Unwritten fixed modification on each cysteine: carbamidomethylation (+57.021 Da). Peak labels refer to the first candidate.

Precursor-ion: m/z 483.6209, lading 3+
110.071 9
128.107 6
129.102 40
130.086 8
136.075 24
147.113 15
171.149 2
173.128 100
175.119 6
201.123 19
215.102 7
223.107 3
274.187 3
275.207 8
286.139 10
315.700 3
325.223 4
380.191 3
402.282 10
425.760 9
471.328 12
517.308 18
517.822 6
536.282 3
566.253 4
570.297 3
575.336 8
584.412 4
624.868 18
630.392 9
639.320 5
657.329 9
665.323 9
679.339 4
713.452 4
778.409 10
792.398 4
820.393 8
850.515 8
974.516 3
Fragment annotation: {"147.113": "y1", "275.207": "y2", "471.328": "y4", "584.412": "y5", "713.452": "y6", "850.515": "y7", "425.760": "y7 2+", "517.822": "y9 2+", "575.336": "y10 2+", "624.868": "y11 2+", "201.123": "b2", "129.102": "y1-H2O", "130.086": "y1-NH3", "173.128": "a2", "215.102": "internal VD", "286.139": "internal VDA", "325.223": "internal PVK", "380.191": "internal LHE", "110.071": "immonium H"}
Ranking:
  TVVDALHEIPVKK 99%
PTMs: none
Elemental formula: C66H113N17O19
Theoretical neutral mass: 1447.8399 Da
Precursor mass error: +0.7 ppm
Intensity explained: 67%
Taxon: Homo sapiens

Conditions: Sample origin: Homo sapiens. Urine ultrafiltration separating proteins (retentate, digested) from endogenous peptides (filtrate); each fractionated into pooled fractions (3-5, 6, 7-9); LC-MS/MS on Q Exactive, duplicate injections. Conditions of this sample: material: urine; clinical group: healthy; extract: protein fraction (ultrafiltration retentate, digested); fraction: fraction 7-9; method: LC-MS/MS, Q Exactive. Fragmentation was done with HCD.